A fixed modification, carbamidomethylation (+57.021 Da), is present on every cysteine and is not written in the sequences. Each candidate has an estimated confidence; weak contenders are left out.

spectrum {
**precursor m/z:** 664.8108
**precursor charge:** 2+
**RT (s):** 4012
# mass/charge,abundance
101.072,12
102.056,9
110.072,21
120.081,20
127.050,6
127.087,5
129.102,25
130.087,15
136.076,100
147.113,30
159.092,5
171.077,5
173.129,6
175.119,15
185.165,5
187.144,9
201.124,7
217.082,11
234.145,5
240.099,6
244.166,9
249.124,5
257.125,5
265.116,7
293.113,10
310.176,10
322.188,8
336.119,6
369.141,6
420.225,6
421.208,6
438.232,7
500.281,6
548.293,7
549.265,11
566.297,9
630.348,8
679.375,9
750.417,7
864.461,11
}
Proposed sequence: GDYENAIQQYK
Chance of being right: 99%
Mods: none; Calculated monoisotopic mass: 1327.6044 Da; Mass error: +2.0 ppm; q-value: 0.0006
Assignments:
ion	m/z
Imm-Q	101.072
Imm-E	102.056
y1-H2O	129.102
y1-NH3	130.087
Imm-Y	136.076
y1	147.113
int QQ	257.125
int YE-CO	265.116
int YE	293.113
y2	310.176
b3	336.119
y3-H2O	420.225
y3-NH3	421.208
y3	438.232
y4-NH3	549.265
y4	566.297
y5	679.375
y6	750.417
y7	864.461

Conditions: The study's record names Caenorhabditis elegans and Homo sapiens. Cleavage enzyme: trypsin. Precursors were fragmented using HCD; instrument: Q Exactive HF.